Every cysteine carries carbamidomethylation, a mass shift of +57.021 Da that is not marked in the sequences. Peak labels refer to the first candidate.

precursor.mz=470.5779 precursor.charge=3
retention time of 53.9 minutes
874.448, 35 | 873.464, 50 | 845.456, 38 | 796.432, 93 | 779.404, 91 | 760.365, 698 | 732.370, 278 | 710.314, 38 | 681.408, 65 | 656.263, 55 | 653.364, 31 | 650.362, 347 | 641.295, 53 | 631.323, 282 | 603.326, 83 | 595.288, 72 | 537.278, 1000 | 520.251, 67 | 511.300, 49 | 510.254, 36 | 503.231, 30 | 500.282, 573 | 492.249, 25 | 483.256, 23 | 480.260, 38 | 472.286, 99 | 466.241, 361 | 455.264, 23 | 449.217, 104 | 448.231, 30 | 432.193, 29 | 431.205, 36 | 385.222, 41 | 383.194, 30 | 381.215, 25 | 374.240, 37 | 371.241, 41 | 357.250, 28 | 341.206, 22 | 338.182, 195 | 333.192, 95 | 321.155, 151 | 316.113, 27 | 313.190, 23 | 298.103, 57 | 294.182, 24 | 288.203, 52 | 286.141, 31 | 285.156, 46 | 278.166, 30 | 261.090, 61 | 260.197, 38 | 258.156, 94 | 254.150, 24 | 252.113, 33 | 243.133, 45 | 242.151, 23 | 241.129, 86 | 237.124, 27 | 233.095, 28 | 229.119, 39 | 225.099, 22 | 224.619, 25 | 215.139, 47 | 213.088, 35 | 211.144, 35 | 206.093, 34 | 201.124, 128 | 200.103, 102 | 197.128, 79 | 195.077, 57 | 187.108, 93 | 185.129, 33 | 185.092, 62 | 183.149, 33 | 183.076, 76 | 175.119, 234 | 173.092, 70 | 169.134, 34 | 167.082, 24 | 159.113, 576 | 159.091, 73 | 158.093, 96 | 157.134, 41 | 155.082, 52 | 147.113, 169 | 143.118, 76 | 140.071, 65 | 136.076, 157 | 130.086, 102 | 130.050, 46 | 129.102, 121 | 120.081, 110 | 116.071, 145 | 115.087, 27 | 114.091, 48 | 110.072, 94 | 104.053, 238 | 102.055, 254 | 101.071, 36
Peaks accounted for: 631.323 y5; 760.365 y6; 873.464 y7; 200.103 b2; 313.190 b3; 537.278 b5; 650.362 b6; 779.404 b7; 183.076 b2-NH3; 520.251 b5-NH3; 101.071 a1; 338.182 internal LHS; 102.055 E immonium; 110.072 H immonium; 136.076 Y immonium
Likeliest peptide: QALHSLELHYQA
Conf.: 30%
Competing matches: something unlisted, 70%
Observed mass: 1408.712 Da

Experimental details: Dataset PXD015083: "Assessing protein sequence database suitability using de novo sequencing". Digestion protease: trypsin. Peptide fragmentation: HCD.